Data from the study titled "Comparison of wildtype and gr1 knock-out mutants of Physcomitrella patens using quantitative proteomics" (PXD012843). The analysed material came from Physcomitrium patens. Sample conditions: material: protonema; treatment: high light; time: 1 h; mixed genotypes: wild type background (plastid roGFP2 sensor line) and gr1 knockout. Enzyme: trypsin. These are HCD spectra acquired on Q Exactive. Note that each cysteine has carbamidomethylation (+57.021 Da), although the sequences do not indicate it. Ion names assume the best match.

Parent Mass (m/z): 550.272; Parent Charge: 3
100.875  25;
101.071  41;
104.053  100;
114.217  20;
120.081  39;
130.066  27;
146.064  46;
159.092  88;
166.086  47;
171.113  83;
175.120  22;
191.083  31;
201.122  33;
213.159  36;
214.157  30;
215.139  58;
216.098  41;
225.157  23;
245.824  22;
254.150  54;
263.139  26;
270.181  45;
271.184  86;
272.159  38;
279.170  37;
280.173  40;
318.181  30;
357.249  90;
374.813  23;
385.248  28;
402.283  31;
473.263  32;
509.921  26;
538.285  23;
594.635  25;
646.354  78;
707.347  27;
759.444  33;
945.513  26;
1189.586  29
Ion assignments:
- imm M, 104.053
- imm W, 159.092
- y_5, 646.354
- imm Q, 101.071
- y_6, 759.444
- y_7^2, 473.263
- y_3, 402.283
- a_2, 191.083
- y_9, 1189.586
- y_7, 945.513
- y_1, 175.120
Candidate: MSQLDEWIEDVKR
Chance of being right: 99%
Modified residues: none | Monoisotopic mass: 1647.7927 Da | Bonds covered: 6 of 12 | Measured neutral mass: 1647.794 Da